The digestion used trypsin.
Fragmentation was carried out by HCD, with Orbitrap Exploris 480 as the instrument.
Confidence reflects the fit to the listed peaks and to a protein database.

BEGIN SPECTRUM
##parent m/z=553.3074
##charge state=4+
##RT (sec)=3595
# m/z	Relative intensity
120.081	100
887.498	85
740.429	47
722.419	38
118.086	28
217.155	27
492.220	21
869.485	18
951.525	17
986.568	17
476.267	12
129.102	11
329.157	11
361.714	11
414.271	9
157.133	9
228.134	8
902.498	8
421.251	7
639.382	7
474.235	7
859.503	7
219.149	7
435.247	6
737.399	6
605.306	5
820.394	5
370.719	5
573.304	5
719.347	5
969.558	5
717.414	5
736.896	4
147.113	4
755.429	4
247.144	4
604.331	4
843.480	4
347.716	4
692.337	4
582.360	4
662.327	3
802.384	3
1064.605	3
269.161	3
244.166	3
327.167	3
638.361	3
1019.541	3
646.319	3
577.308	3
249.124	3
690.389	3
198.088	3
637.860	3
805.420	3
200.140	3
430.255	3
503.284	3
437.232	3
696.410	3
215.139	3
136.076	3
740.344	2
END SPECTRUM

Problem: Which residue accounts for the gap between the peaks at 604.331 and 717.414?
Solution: Taking the difference yields 113.083, in agreement with leucine or isoleucine (L/I), residue mass 113.084.

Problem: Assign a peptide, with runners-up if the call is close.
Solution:
* RGDYLGGTVQVIPHITNEIK, probability 90%

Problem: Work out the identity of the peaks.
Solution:
492.220 → b4
951.525 → y8
476.267 → y8(2+)
129.102 → y1-18
329.157 → b3
737.399 → prec(3+)
605.306 → b5
820.394 → b8
719.347 → b7
717.414 → y6
147.113 → y1
604.331 → y5
662.327 → b6
802.384 → b8-18
1064.605 → y9
638.361 → y11-17(2+) iso1
577.308 → a5
637.860 → y11-17(2+)
503.284 → y4
136.076 → immonium Y

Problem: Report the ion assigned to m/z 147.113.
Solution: Peak at m/z 147.113, assigned y1: the last residue (K), charge 1+.